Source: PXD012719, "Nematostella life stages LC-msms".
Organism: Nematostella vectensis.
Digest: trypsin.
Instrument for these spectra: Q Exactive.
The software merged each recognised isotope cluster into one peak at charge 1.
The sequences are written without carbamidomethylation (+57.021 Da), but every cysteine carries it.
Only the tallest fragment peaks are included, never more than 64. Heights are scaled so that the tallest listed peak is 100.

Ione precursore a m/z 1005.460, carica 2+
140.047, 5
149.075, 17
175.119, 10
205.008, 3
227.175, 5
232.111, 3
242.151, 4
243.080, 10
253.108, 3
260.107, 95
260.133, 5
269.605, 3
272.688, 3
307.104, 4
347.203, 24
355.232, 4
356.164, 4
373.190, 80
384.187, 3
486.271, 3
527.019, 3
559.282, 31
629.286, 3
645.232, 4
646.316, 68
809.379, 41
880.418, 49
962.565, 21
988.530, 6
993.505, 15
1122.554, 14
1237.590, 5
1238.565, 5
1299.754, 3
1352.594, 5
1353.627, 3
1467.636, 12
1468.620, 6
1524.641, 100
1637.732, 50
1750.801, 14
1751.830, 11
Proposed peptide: MQLLGDDDELAYSPDATR [99%]
PTMs: none
Monoisotopic mass: 2008.9048 Da
Intensity explained: 85%
Backbone bonds with an ion: 13 of 17
Measured neutral mass: 2008.905 Da
Fragment assignments:
140.047, 5 (none)
149.075, 17 (none)
175.119, 10 (y1)
205.008, 3 (none)
227.175, 5 (int. LL)
232.111, 3 (a2)
242.151, 4 (int. QL)
243.080, 10 (b2-NH3)
253.108, 3 (none)
260.107, 95 (b2)
260.133, 5 (none)
269.605, 3 (none)
272.688, 3 (none)
307.104, 4 (none)
347.203, 24 (y3)
355.232, 4 (int. QLL)
356.164, 4 (b3-NH3)
373.190, 80 (b3)
384.187, 3 (none)
486.271, 3 (b4)
527.019, 3 (none)
559.282, 31 (y5)
629.286, 3 (y6-NH3)
645.232, 4 (none)
646.316, 68 (y6)
809.379, 41 (y7)
880.418, 49 (y8)
962.565, 21 (none)
988.530, 6 (none)
993.505, 15 (y9)
1122.554, 14 (y10)
1237.590, 5 (none)
1238.565, 5 (none)
1299.754, 3 (none)
1352.594, 5 (y12)
1353.627, 3 (none)
1467.636, 12 (y13)
1468.620, 6 (none)
1524.641, 100 (y14)
1637.732, 50 (y15)
1750.801, 14 (y16)
1751.830, 11 (none)